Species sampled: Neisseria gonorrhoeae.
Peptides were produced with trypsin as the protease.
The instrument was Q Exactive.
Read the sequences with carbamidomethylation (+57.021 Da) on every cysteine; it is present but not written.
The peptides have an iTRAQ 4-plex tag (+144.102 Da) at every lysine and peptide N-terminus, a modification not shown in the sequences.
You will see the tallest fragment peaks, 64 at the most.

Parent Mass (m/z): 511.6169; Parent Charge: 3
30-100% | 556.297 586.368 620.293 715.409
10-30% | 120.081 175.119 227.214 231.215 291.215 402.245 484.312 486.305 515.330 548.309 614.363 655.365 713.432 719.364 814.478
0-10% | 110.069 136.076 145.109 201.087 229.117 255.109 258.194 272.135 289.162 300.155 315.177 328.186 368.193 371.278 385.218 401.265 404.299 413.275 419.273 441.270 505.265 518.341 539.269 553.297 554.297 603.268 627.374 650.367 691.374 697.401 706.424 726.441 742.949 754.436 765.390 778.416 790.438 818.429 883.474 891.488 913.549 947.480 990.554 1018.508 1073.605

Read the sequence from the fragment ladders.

The precursor appears at m/z 511.6169 with charge 3+; its neutral mass is 1531.829 Da.

y ions: C-terminus first, starting mass water plus a proton (19.018):
y1 175.119: +156.101 = R
y2 289.162: +114.043 = N
y3 402.245: +113.083 = L/I
y4 515.330: +113.085 = L/I
y5 586.368: +71.038 = A
y6 715.409: +129.041 = E
y7 814.478: +99.069 = V
y8 913.549: +99.071 = V
How far from the last y ion to MH+? 619.29 = a gap, not read here

Starting from a proton (1.007), the b series reads from the N-terminus:
b? 505.265: +504.258 = a gap, not read here
b? 620.293: +115.028 = D
b? 719.364: +99.071 = V
b? 818.429: +99.065 = V
b? 947.480: +129.051 = E
b? 1018.508: +71.028 = A

Sequence with mass gaps: [504.258 Da]DVVEALLNR. Mass does not tell L from I, so L stands for either.

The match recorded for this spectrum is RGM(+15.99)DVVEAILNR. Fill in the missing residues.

504.258 = (+144.10)-RGM(+15.99) (calculated 504.260)
The whole peptide comes to 1531.826 Da, against 1531.829 measured.

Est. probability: 99%
Fragment matches: cleaved tag (145.11), y1 (175.12), int. EA (201.09), int. VE (229.12), y2-NH3 (272.14), y2 (289.16), int. VEA (300.16), int. VVE (328.19), y3-NH3 (385.22), y3 (402.25), b3-CH4SO (441.27), b3 (505.27), y4 (515.33), b4-CH4SO (556.30), y5 (586.37), b4-NH3 (603.27), b4 (620.29), b5-CH4SO (655.37), y6-H2O (697.40), y6 (715.41), b5 (719.36), b6-CH4SO (754.44), a6 (790.44), y7 (814.48), b6 (818.43), b7-CH4SO (883.47), y8 (913.55), b7 (947.48), b8 (1018.51)